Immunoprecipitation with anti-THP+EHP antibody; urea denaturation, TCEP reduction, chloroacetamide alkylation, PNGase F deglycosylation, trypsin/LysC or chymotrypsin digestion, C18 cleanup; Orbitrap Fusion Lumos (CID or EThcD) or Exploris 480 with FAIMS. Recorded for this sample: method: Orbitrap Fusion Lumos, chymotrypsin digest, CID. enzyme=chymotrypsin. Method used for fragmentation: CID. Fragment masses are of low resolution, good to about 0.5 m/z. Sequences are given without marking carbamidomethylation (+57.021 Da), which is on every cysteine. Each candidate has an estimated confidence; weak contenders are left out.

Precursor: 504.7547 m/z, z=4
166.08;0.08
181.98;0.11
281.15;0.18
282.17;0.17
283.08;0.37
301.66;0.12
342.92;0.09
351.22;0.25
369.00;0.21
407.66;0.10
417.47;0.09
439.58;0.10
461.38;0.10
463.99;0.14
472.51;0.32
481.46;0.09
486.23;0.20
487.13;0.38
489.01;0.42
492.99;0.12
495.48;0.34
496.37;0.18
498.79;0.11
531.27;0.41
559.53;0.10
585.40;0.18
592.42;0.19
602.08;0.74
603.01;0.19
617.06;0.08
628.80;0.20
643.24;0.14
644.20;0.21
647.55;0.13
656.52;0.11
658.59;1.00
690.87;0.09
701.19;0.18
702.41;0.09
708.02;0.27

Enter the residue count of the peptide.
Residues: 17.

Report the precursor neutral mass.
Neutral mass: 2014.990 Da; formula: (m/z − 1.00728) × 4.

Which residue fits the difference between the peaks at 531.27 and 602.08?
The gap is 70.81, which matches alanine (A), residue mass 71.04.

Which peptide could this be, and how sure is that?
DVSRDKICDLLVANNHF (99%)

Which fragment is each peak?
y11²⁺ or b11²⁺: 658.59
y5: 602.08
y4: 531.27
b12³⁺: 472.51
b12²⁺: 708.02
b6²⁺ or y6²⁺: 351.22
y5 M+1: 603.01
y6 or b6: 701.19
y5²⁺: 301.66
b7²⁺ or y7²⁺: 407.66
y1: 166.08

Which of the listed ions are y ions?
y1, y4 and y5.

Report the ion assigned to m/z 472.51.
Ion: b12³⁺. m/z: 472.51. Corresponds to the first 12 residues (DVSRDKICDLLV), charge 3+.